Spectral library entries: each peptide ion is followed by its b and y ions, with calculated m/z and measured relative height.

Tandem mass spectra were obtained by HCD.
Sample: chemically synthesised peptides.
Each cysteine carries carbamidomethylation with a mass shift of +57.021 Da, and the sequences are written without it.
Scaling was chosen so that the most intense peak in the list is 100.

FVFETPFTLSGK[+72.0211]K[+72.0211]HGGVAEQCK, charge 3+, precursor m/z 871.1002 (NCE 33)
848.393 (16) <y8+>
791.372 (6) <y7+>
523.255 (12) <b4+>
394.213 (23) <b3+>
247.144 (100) <b2+>
147.113 (21) <y1+>

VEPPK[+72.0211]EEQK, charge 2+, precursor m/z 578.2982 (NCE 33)
1056.521 (1) <y8+>
927.478 (47) <y7+>
830.425 (20) <y6+>
733.373 (4) <y5+>
533.257 (2) <y4+>
464.243 (100) <y7++>
415.716 (12) <y6++>
404.214 (1) <y3+>
367.190 (1) <y5++>
326.171 (1) <b3+>
275.171 (4) <y2+>
229.118 (13) <b2+>
147.113 (5) <y1+>

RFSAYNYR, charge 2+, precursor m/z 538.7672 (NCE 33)
920.426 (17) <y7+>
902.416 (6) <b7+>
773.358 (15) <y6+>
739.352 (11) <b6+>
686.326 (6) <y5+>
625.309 (9) <b5+>
462.246 (7) <b4+>
338.182 (8) <y2+>
175.119 (100) <y1+>

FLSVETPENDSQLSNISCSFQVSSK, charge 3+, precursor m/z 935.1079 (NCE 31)
1774.849 (1) <b16+>
1671.801 (2) <y15+>
1661.765 (1) <b15+>
1584.769 (1) <y14+>
1456.710 (3) <y13+>
1347.606 (6) <b12+>
1343.626 (23) <y12+>
1256.594 (14) <y11+>
1228.566 (3) <y22++>
1219.548 (1) <b11+>
1142.551 (10) <y10+>
1132.516 (3) <b10+>
1114.510 (2) <y20++>
1063.987 (7) <y19++>
1029.467 (100) <y9+>
1015.460 (2) <y18++>
942.435 (22) <y8+>
903.446 (2) <b8+>
782.404 (26) <y7+>
774.403 (1) <b7+>
695.372 (9) <y6+>
677.350 (15) <b6+>
628.801 (1) <y11++>
576.303 (10) <b5+>
571.779 (1) <y10++>
548.304 (18) <y5+>
515.237 (4) <y9++>
471.721 (6) <y8++>
447.260 (4) <b4+>
420.245 (36) <y4+>
348.192 (20) <b3+>
348.190 (20) <y6++>
321.177 (62) <y3+>
261.160 (38) <b2+>
234.145 (23) <y2+>
161.092 (1) <y3++>
147.113 (14) <y1+>

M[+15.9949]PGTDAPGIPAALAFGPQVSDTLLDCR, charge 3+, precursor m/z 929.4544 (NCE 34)
1360.653 (50) <y12+>
1095.514 (26) <b12+>
1051.041 (5) <y20++>
856.387 (100) <b9+>
743.303 (12) <b8+>
680.830 (8) <y12++>
589.229 (15) <b6+>
518.192 (5) <b5+>
403.165 (7) <b4+>
302.117 (4) <b3+>
245.095 (4) <b2+>
175.119 (38) <y1+>

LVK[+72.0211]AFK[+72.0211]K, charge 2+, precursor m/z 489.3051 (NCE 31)
864.519 (18) <y6+>
831.497 (2) <b6+>
765.451 (100) <y5+>
565.334 (46) <y4+>
494.297 (24) <y3+>
484.313 (1) <b4+>
432.763 (22) <y6++>
416.252 (1) <b6++>
413.276 (14) <b3+>
383.229 (29) <y5++>
347.229 (27) <y2+>
316.194 (1) <b5++>
213.160 (24) <b2+>
147.113 (27) <y1+>

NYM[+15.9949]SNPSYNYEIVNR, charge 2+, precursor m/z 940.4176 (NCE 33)
1602.722 (2) <y13+>
1455.686 (21) <y12+>
1368.654 (12) <y11+>
1254.611 (100) <y10+>
1157.559 (11) <y9+>
1070.526 (13) <y8+>
907.463 (17) <y7+>
793.420 (6) <y6+>
630.357 (6) <y5+>
627.809 (5) <y10++>
626.224 (2) <b5+>
512.181 (3) <b4+>
501.314 (10) <y4+>
425.149 (15) <b3+>
388.230 (9) <y3+>
289.162 (9) <y2+>
278.114 (12) <b2+>
175.119 (9) <y1+>

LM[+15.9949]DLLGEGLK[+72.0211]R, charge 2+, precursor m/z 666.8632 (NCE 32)
1219.635 (1) <y10+>
1072.600 (56) <y9+>
957.573 (17) <y8+>
845.407 (1) <b8+>
844.489 (53) <y7+>
788.386 (1) <b7+>
731.405 (100) <y6+>
674.383 (13) <y5+>
610.321 (2) <y10++>
602.322 (2) <b5+>
545.341 (24) <y4+>
489.238 (27) <b4+>
488.319 (6) <y3+>
376.154 (65) <b3+>
375.235 (10) <y2+>
261.127 (22) <b2+>
175.119 (20) <y1+>

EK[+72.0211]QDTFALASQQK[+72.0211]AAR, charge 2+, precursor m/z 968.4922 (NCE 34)
1606.818 (16) <y14+>
1478.760 (31) <y13+>
1363.733 (26) <y12+>
1262.685 (47) <y11+>
1115.617 (87) <y10+>
1044.580 (67) <y9+>
931.496 (100) <y8+>
892.405 (3) <b7+>
860.458 (69) <y7+>
821.368 (3) <b6+>
773.426 (16) <y6+>
674.299 (2) <b5+>
645.368 (13) <y5+>
573.251 (2) <b4+>
517.309 (9) <y4+>
458.225 (6) <b3+>
330.166 (27) <b2+>
317.193 (16) <y3+>
246.156 (10) <y2+>
175.119 (21) <y1+>

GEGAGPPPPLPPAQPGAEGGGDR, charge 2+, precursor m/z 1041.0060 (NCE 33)
1709.861 (2) <y18+>
1612.808 (28) <y17+>
1515.755 (37) <y16+>
1420.722 (6) <b16+>
1418.702 (26) <y15+>
1321.650 (5) <y14+>
1266.648 (2) <b14+>
1208.565 (100) <y13+>
1111.513 (14) <y12+>
1014.460 (4) <y11+>
943.423 (3) <y10+>
883.945 (3) <y19++>
873.446 (16) <b10+>
855.434 (37) <y18++>
815.364 (31) <y9+>
806.908 (30) <y17++>
760.362 (2) <b9+>
758.381 (43) <y16++>
718.311 (2) <y8+>
663.310 (4) <b8+>
604.786 (21) <y13++>
590.253 (2) <y6+>
566.257 (10) <b7+>
469.204 (6) <b6+>
461.210 (10) <y5+>
372.151 (1) <b5+>
244.093 (4) <b3+>
187.071 (2) <b2+>
175.119 (7) <y1+>

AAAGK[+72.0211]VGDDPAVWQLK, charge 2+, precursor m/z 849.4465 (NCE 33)
1484.774 (5) <y13+>
1427.753 (4) <y12+>
1310.638 (2) <b13+>
1227.637 (58) <y11+>
1128.568 (100) <y10+>
1124.558 (3) <b12+>
1071.547 (11) <y9+>
1025.490 (3) <b11+>
956.520 (19) <y8+>
857.400 (3) <b9+>
841.493 (93) <y7+>
744.440 (3) <y6+>
673.403 (16) <y5+>
627.346 (1) <b7+>
574.335 (83) <y4+>
570.325 (14) <b6+>
471.256 (43) <b5+>
388.255 (20) <y3+>
271.140 (13) <b4+>
260.197 (27) <y2+>
214.119 (17) <b3+>
147.113 (19) <y1+>
143.081 (19) <b2+>

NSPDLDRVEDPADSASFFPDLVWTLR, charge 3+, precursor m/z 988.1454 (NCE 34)
1821.917 (1) <y16+>
1816.798 (1) <b17+>
1669.730 (1) <b16+>
1653.827 (2) <y14+>
1582.698 (1) <b15+>
1538.800 (4) <y13+>
1511.661 (1) <b14+>
1451.768 (3) <y12+>
1424.629 (7) <b13+>
1381.177 (2) <y24++>
1380.731 (20) <y11+>
1309.602 (5) <b12+>
1293.699 (18) <y10+>
1238.565 (2) <b11+>
1146.631 (37) <y9+>
1141.512 (43) <b10+>
1026.485 (9) <b9+>
999.562 (100) <y8+>
902.509 (11) <y7+>
897.442 (3) <b8+>
798.374 (3) <b7+>
791.853 (1) <b15++>
787.482 (33) <y6+>
756.334 (2) <b14++>
712.818 (1) <b13++>
674.398 (9) <y5+>
655.305 (1) <b12++>
619.786 (1) <b11++>
575.330 (16) <y4+>
573.819 (2) <y9++>
571.260 (1) <b10++>
527.246 (1) <b5+>
500.285 (6) <y8++>
414.162 (1) <b4+>
389.251 (6) <y3+>
299.135 (1) <b3+>
288.203 (3) <y2+>
202.082 (9) <b2+>
175.119 (10) <y1+>

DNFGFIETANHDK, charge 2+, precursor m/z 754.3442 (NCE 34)
1278.611 (10) <y11+>
1131.543 (59) <y10+>
1074.521 (26) <y9+>
927.453 (63) <y8+>
814.369 (60) <y7+>
694.320 (2) <b6+>
685.326 (35) <y6+>
639.809 (2) <y11++>
584.279 (21) <y5+>
581.235 (9) <b5+>
566.275 (3) <y10++>
537.764 (2) <y9++>
513.242 (18) <y4+>
464.230 (3) <y8++>
434.167 (21) <b4+>
399.199 (26) <y3+>
377.146 (14) <b3+>
262.140 (9) <y2+>
230.077 (100) <b2+>
147.113 (7) <y1+>

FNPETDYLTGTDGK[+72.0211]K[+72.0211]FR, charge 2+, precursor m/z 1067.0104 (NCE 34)
1871.902 (9) <y15+>
1774.849 (3) <y14+>
1645.807 (22) <y13+>
1544.759 (23) <y12+>
1429.732 (33) <y11+>
1266.669 (54) <y10+>
1153.585 (100) <y9+>
1052.537 (79) <y8+>
995.516 (17) <y7+>
936.455 (4) <y15++>
894.468 (13) <y6+>
867.352 (3) <b7+>
779.441 (67) <y5+>
722.420 (3) <y4+>
704.289 (2) <b6+>
522.303 (10) <y3+>
488.214 (2) <b4+>
359.171 (2) <b3+>
322.187 (8) <y2+>
262.119 (23) <b2+>
175.119 (17) <y1+>